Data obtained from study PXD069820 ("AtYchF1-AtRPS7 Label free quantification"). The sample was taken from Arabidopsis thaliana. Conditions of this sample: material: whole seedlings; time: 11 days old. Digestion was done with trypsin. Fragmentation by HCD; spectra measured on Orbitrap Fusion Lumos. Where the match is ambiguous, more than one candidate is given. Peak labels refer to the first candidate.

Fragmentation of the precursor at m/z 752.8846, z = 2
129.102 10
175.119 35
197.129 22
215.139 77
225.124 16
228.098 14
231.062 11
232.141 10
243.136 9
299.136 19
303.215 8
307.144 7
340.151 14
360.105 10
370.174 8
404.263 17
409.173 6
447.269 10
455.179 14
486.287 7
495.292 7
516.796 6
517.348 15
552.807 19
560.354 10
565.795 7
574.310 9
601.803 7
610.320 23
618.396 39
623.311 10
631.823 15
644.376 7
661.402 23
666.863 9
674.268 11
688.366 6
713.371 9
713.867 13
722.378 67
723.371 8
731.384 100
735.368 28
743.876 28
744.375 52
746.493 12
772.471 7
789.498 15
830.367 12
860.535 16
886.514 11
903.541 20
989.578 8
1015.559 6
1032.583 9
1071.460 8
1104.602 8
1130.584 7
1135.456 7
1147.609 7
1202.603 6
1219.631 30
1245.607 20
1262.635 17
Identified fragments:
175.119  y1
215.139  a2
225.124  b2-H2O
231.062  int DD
243.136  b2
303.215  y2
340.151  b3-H2O
360.105  int DDE
404.263  y3
455.179  b4-H2O
516.796  y8++
517.348  y4
565.795  y9-NH3++
574.310  y9++
618.396  y5
623.311  y10-NH3++
631.823  y10++
688.366  y11++
743.876  prec-H2O++
744.375  prec-NH3++
772.471  y6-NH3
789.498  y6
886.514  y7-NH3
903.541  y7
1015.559  y8-NH3
1032.583  y8
1130.584  y9-NH3
1147.609  y9
1245.607  y10-NH3
1262.635  y10
Proposed peptide: EIDDENK[+43.0058]TLTKR (confidence 0.80)
Neutral mass: 1503.755 Da